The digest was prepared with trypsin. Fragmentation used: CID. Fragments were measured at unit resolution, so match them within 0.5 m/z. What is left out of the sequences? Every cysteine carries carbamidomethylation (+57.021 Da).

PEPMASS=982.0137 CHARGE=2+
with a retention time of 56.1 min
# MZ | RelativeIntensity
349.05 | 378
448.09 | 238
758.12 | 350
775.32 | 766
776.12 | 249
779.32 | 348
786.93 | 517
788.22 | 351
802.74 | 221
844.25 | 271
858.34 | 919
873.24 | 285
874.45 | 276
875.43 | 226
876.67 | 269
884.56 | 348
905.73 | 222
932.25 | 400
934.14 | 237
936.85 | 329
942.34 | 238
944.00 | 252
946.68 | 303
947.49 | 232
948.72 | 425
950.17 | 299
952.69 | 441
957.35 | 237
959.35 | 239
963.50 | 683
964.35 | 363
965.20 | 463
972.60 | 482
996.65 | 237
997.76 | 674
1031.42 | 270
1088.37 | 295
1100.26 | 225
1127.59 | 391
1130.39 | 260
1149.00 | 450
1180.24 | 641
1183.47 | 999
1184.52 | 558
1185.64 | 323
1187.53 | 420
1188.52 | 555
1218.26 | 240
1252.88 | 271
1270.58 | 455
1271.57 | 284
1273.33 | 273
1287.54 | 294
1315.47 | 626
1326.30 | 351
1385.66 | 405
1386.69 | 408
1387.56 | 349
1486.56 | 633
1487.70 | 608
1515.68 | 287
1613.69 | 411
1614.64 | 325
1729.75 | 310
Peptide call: FTQVTDSPVLVQAQVN[Deamidated]SK isolated at M+1 [70%]; or FTQVTDSPVLVQAQ[Deamidated]VNSK isolated at M+1 [20%]
Precursor neutral mass: 1962.013 Da (M+1 peak)
Fragment matches, taking the likeliest candidate: 349.05 -> y3 or a3 | 448.09 -> y4 | 775.32 -> y7 | 776.12 -> y7 M+1 | 779.32 -> b7 | 858.34 -> b8-H2O | 957.35 -> b9-H2O | 972.60 -> precursor-H2O²⁺ | 1088.37 -> b10 | 1183.47 -> y11 | 1184.52 -> y11 M+1 | 1187.53 -> b11 | 1270.58 -> y12 | 1271.57 -> y12 M+1 | 1287.54 -> a12 | 1315.47 -> b12 | 1385.66 -> y13 | 1386.69 -> b13 | 1387.56 -> b13 M+1 | 1486.56 -> y14 | 1487.70 -> y14 M+1 | 1613.69 -> b15 | 1614.64 -> b15 M+1